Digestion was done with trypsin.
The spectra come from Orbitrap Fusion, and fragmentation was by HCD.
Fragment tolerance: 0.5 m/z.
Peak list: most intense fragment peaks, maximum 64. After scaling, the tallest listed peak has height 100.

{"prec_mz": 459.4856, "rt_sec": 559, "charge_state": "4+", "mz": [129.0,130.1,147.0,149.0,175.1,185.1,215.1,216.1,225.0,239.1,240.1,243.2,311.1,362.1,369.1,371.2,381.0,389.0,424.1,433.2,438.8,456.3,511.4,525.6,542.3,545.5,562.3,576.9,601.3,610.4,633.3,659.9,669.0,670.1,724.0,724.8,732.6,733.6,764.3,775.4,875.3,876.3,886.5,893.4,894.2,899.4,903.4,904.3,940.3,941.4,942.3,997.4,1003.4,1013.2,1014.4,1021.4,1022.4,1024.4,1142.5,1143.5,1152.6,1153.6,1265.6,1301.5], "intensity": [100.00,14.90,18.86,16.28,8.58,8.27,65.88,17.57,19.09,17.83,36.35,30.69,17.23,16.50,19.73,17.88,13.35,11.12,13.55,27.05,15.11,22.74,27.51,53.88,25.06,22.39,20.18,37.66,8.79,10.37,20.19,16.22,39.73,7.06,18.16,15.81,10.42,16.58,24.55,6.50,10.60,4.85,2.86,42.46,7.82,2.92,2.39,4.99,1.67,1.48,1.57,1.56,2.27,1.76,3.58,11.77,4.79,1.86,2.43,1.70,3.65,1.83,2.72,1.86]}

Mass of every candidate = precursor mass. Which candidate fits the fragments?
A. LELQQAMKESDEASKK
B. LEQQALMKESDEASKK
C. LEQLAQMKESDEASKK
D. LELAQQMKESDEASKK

Final answer: B, LEQQALMKESDEASKK. How many b and y ions match? 12 for A, 17 for B, 14 for C and 12 for D.

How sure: high
Fragment annotation: 129.0 = y(1)-H2O, 147.0 = y(1), 215.1 = a(2), 225.0 = b(2)-H2O, 243.2 = b(2), 362.1 = y(3), 371.2 = b(3), 433.2 = y(4), 511.4 = y(9)++, 562.3 = y(5), 576.9 = y(10)++, 633.3 = y(11)++, 659.9 = y(12)-H2O++, 669.0 = y(12)++, 724.0 = y(13)-H2O++, 732.6 = y(13)++, 764.3 = y(7), 875.3 = y(8)-H2O, 893.4 = y(8), 894.2 = y(8) 13C, 1003.4 = y(9)-H2O, 1021.4 = y(9), 1022.4 = y(9) 13C, 1152.6 = y(10), 1153.6 = y(10) 13C, 1265.6 = y(11)